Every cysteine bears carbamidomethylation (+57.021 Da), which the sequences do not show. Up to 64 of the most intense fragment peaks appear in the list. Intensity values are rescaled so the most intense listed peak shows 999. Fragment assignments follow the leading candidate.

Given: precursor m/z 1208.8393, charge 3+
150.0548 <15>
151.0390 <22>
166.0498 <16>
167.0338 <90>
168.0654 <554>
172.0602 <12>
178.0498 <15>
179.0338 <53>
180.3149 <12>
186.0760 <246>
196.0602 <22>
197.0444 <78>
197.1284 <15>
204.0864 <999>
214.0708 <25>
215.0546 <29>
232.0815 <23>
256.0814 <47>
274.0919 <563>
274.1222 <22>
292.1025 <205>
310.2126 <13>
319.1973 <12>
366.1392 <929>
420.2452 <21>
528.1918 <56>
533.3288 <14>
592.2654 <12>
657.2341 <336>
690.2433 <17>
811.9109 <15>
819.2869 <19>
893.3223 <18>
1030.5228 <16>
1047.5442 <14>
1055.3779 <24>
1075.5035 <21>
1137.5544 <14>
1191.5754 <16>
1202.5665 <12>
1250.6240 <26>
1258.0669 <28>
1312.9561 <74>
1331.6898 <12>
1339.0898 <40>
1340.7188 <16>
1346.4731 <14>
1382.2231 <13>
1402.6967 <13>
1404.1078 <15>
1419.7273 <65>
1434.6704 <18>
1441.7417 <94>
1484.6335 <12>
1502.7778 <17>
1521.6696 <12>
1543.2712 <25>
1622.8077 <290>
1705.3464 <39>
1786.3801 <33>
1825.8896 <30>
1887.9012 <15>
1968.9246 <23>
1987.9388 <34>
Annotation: no assignments
Candidate peptides: no peptide assigned
Precursor neutral mass: 3623.496 Da

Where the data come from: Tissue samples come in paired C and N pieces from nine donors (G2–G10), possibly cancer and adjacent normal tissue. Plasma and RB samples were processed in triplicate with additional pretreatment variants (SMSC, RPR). The sample: material: plasma. The peptides come from proteins digested with trypsin. Fragmentation method: HCD.